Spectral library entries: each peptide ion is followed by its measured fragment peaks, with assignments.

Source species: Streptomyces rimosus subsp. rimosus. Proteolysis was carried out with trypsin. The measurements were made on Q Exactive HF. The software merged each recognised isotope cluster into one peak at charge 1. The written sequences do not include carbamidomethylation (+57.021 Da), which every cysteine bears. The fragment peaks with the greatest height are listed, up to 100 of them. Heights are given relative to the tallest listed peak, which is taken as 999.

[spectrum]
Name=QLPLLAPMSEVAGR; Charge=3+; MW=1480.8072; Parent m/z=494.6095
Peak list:
618.321: I = 999 y6
120.081: I = 872
735.351: I = 864
225.197: I = 841
211.145: I = 771
112.113: I = 709
183.150: I = 691
734.349: I = 685
110.072: I = 662
381.252: I = 658
846.414: I = 595 y8
175.120: I = 578 y1
324.228: I = 424 internal-LPL
136.076: I = 397
268.166: I = 367
749.360: I = 341 y7
197.129: I = 324
282.182: I = 319 internal-LAP
402.248: I = 295 y4
129.103: I = 266
636.407: I = 253 b6
214.156: I = 244 a2
303.178: I = 242 y3
232.140: I = 235 y2
199.181: I = 206
201.106: I = 198
147.113: I = 197
169.134: I = 195
199.109: I = 188
183.113: I = 182
171.114: I = 180
159.092: I = 179
531.292: I = 178 y5
153.102: I = 170
201.124: I = 170
368.181: I = 169
104.053: I = 168 imm M
169.098: I = 168
395.269: I = 160 internal-PLLA
466.340: I = 159
253.192: I = 158
158.093: I = 155 y1-NH3
353.255: I = 143
130.065: I = 143
185.166: I = 141
143.118: I = 135
227.103: I = 134
637.293: I = 131
435.263: I = 130 b4-NH3
508.252: I = 129
217.082: I = 124
224.139: I = 123 b2-H2O
187.108: I = 122
322.180: I = 122 b3-NH3
661.298: I = 120
890.438: I = 119
762.371: I = 116
115.087: I = 115
215.139: I = 111
367.678: I = 109
157.134: I = 109
227.176: I = 102
242.151: I = 100 b2
173.092: I = 94
213.159: I = 94
185.128: I = 93
565.371: I = 91 b5
353.218: I = 88
196.145: I = 87
213.088: I = 86
229.120: I = 85
207.113: I = 85
395.193: I = 82
112.087: I = 81 imm R-NH3
366.180: I = 81 y7-H2O^2+
155.081: I = 80
170.060: I = 80
129.066: I = 75
173.129: I = 75
191.078: I = 74
229.099: I = 73
283.141: I = 73
851.424: I = 72
171.076: I = 71
228.171: I = 70
106.048: I = 70
191.097: I = 68
688.332: I = 68
310.214: I = 68
325.188: I = 66
339.204: I = 65 b3
249.160: I = 65
382.210: I = 64
576.316: I = 64
548.349: I = 63 b5-NH3
434.274: I = 62 b4-H2O
130.087: I = 61
187.072: I = 60
407.266: I = 60
219.113: I = 59
Probability: 0.99

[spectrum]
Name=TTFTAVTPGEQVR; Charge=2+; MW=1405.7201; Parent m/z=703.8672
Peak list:
685.366: I = 999 y6
786.412: I = 701 y7
1406.713: I = 621
885.482: I = 607 y8
120.081: I = 390 imm F
956.518: I = 380 y9
1057.565: I = 345 y10
175.120: I = 248 y1
457.254: I = 231
129.103: I = 187
332.162: I = 178 b3-H2O
110.072: I = 158
203.105: I = 139 b2
185.093: I = 136 b2-H2O
231.088: I = 108
486.234: I = 107
136.076: I = 100
742.390: I = 98
201.124: I = 93 internal-VT
249.124: I = 92 internal-TF
668.340: I = 91 y6-NH3
147.114: I = 90
221.129: I = 89 internal-TF-CO
302.153: I = 84 internal-FTA-H2O
101.072: I = 81 imm Q
231.115: I = 79 internal-TF-H2O
1204.631: I = 79 y11
504.247: I = 77 b5-H2O
130.087: I = 75
191.087: I = 73
171.113: I = 70 internal-AV
433.211: I = 67 b4-H2O
675.866: I = 65
662.354: I = 62
398.211: I = 62
155.082: I = 61 internal-PG
175.108: I = 61 a2
1446.758: I = 60
629.309: I = 59
1184.641: I = 58
403.200: I = 58
349.172: I = 56
286.135: I = 54
1107.476: I = 53
169.097: I = 52
157.097: I = 51
229.119: I = 50
197.129: I = 50
320.161: I = 47 internal-FTA
1205.619: I = 47
158.093: I = 46 y1-NH3
661.844: I = 46
209.103: I = 46
797.426: I = 46
1305.662: I = 45
127.087: I = 45 internal-PG-CO
102.055: I = 45 imm E
451.219: I = 44 b4
143.118: I = 44 internal-AV-CO
270.109: I = 44
339.166: I = 44 internal-EQV-H2O
173.092: I = 43 internal-TA
173.129: I = 41 internal-VT-CO
694.855: I = 41
185.129: I = 40
254.148: I = 40
864.346: I = 39
707.371: I = 39
115.087: I = 38
684.373: I = 38
274.188: I = 37 y2
995.481: I = 37
212.104: I = 35
1252.660: I = 34
112.087: I = 34 imm R-NH3
603.313: I = 34 b6-H2O
215.139: I = 33
1018.508: I = 33
589.294: I = 33
159.077: I = 33 internal-GE-CO
522.254: I = 32 b5
157.134: I = 32
159.092: I = 31
981.458: I = 31
402.246: I = 31 y3
187.072: I = 30 internal-GE
228.135: I = 30 internal-QV
357.179: I = 30 internal-EQV
185.165: I = 29
964.437: I = 29
226.119: I = 29
460.221: I = 28
585.309: I = 28
389.182: I = 28
557.295: I = 28
769.390: I = 28 y7-NH3
178.054: I = 28
169.134: I = 28
213.087: I = 28
588.312: I = 28 y5
Probability: 0.99